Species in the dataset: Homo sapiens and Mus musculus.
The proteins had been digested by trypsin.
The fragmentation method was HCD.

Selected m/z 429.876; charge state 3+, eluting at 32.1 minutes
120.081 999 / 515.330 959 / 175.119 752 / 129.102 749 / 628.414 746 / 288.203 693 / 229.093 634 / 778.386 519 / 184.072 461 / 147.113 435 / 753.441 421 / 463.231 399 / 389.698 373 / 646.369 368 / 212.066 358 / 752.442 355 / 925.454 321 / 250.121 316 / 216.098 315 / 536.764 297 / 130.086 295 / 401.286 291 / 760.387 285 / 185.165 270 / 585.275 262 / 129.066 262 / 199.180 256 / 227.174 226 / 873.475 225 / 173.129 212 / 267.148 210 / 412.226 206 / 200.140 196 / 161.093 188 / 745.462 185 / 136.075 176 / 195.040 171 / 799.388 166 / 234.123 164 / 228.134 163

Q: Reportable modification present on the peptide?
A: No, there is none to report.

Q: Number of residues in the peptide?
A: The peptide has 11 residues.

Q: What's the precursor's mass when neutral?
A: Neutral mass: 1286.606 Da; formula: (m/z − 1.00728) × 3.

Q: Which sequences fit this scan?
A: TNFFGTRDVCK
Confidence in the match: secure
Not ruled out: none found

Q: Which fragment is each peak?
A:
| m/z | ion |
|---|---|
| 120.081 | imm. F |
| 129.102 | y1-H2O |
| 130.086 | y1-NH3 |
| 147.113 | y1 |
| 216.098 | b2 |
| 250.121 | y2 |
| 389.698 | y7²⁺ |
| 463.231 | y8²⁺ |
| 536.764 | y9²⁺ |
| 585.275 | y10-NH3²⁺ |
| 778.386 | y7 |
| 925.454 | y8 |